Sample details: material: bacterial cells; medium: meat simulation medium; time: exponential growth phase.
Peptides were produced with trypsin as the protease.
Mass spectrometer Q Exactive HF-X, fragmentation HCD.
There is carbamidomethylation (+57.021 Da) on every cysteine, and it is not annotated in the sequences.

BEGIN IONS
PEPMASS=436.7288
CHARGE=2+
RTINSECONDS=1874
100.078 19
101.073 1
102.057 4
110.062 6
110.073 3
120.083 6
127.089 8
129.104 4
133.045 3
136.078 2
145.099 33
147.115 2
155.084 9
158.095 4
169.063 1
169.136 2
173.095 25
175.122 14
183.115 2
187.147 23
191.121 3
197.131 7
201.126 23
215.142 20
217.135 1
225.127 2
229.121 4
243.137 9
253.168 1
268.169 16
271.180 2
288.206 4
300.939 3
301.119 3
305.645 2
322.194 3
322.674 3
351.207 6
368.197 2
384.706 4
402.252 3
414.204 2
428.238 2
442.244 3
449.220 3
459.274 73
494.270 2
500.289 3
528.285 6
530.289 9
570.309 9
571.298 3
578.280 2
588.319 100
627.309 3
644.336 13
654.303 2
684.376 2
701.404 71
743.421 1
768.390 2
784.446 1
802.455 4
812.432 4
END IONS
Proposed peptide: DLNAHFR, probable, 90%
Formula: C38H57N13O11
Error: +14.9 ppm
Share of listed intensity explained: 14%
Cleavages seen: 5 of 6
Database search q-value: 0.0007
Precursor neutral mass: 871.443 Da
Order taken from the database: D1-L2
Assigned peaks: 201.126 = a2; 175.122 = y1; 644.336 = y5; 530.289 = y4; 120.083 = imm F; 158.095 = y1-NH3; 229.121 = b2; 322.194 = y2; 322.674 = y5(2+); 627.309 = y5-NH3; 110.073 = imm H; 414.204 = b4